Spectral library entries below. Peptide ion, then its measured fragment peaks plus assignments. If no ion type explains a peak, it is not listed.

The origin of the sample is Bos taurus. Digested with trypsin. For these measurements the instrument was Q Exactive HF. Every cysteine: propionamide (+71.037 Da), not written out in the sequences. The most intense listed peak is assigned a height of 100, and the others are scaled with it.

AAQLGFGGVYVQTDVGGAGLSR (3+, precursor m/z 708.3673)
175.119 19 y1
228.134 16 VQ internal
271.140 44 b3
432.254 15 y4
560.317 36 y6
588.308 19 b6
617.337 100 y7
716.401 36 y8
831.427 31 y9
932.477 34 y10
1017.508 36 y21-H2O^2
1060.538 20 y11
1159.619 18 y12
Posterior probability: 99%

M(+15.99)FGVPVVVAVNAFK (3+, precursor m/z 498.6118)
120.081 100 immonium F
129.102 73 y1-H2O
143.118 25 VA-CO internal
147.113 32 y1
171.113 24 VA internal
285.155 22 AVN internal
294.184 18 y2
295.111 19 b2
352.134 33 b3
423.207 40 a4
451.199 67 b4
479.263 26 y4
548.255 24 b5
578.322 26 y5
647.324 41 b6
649.370 52 y6
746.389 19 b7
748.432 45 y7
Posterior probability: 99%

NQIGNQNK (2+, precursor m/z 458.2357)
84.081 17 immonium K-NH3
86.097 26 immonium L/I
87.056 38 a1
129.102 24 y1-H2O
226.083 62 b2-NH3
243.109 100 b2
261.153 16 y2
503.258 16 y4
560.283 68 y5
673.365 38 y6
Posterior probability: 99%

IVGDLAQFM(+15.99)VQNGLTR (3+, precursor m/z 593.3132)
175.119 21 y1
185.165 100 a2
213.160 43 b2
276.167 12 y2
286.139 29 GDL internal
357.175 15 GDLA internal
385.210 14 b4
446.272 31 y4
560.315 55 y5
671.346 16 y6-NH3
688.372 58 y6
697.383 17 b7
787.440 58 y7
870.476 15 y8-CH4SO
934.471 19 y8
1017.543 21 y9-CH4SO
1081.539 21 y9
Posterior probability: 99%

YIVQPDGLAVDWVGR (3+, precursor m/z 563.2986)
136.076 20 immonium Y
159.092 19 immonium W
175.119 9 y1
228.135 10 VQ internal
232.140 18 y2
249.160 30 a2
277.154 39 b2
302.114 11 DW internal
331.208 30 y3
517.285 64 y4
592.805 10 y11^2
632.312 100 y5
731.379 41 y6
773.376 24 b7
802.421 23 y7
957.505 14 b9
Posterior probability: 99%